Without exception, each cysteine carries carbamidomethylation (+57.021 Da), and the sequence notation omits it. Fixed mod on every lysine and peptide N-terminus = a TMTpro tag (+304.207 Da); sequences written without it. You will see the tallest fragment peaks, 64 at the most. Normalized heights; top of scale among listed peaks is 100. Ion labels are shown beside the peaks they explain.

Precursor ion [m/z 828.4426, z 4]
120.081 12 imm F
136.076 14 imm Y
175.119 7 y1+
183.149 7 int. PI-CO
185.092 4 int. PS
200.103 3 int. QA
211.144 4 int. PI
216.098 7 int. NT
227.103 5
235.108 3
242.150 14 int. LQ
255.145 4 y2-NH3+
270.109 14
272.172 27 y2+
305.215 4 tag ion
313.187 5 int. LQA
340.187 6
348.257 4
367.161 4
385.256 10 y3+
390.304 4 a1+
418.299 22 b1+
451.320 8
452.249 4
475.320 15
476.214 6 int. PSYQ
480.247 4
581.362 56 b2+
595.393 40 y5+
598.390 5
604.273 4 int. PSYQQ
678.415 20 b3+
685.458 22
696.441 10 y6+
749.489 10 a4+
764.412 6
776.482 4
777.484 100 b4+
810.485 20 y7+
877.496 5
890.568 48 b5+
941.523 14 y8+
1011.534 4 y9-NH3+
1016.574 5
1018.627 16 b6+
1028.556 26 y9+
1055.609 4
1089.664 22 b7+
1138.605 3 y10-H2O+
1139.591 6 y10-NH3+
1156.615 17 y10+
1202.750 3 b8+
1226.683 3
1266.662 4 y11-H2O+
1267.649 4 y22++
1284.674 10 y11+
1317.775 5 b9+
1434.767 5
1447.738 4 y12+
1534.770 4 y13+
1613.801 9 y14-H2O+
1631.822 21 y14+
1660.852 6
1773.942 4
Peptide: IYPVLQALDFNTPSYQQSMNTPILPR (very strong)
Elemental formula: C145[13C]7H237N35[15N]2O43S
Calculated mass: 3309.7392 Da
Precursor error: +0.6 ppm
Share of listed intensity explained: 83%
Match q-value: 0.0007
Taxon: Rattus norvegicus
Observed mass: 3309.741 Da
Residues the ladder does not order: F10-T12, P22-I23

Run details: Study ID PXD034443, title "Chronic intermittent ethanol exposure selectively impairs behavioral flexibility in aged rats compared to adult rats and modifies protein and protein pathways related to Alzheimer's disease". The sample comes from Rattus norvegicus. Experimental condition: material: hippocampus; time: aged (70 weeks old at start); tmt mix: ethanol gavage and water gavage rats; fraction: 20. Enzyme: trypsin. What were the spectra measured on? Q Exactive HF.